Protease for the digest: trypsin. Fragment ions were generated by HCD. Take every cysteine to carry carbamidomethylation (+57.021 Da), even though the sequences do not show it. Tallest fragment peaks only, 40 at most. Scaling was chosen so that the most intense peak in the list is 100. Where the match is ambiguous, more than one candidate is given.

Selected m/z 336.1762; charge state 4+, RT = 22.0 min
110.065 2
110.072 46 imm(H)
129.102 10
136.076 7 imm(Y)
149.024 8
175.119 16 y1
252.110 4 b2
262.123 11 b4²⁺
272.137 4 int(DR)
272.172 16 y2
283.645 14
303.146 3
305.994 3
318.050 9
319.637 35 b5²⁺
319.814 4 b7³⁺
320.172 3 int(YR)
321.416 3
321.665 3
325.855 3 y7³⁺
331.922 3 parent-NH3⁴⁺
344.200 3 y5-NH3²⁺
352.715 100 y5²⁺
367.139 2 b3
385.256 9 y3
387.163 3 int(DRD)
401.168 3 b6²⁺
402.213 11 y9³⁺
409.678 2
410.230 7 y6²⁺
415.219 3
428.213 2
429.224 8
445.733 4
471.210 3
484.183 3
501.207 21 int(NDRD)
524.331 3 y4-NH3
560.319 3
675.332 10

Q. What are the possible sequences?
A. HNDRDYRLPR
Probability correct: 0.99

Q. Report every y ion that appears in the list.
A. y1, y2, y3, y5, y6, y7 and y9.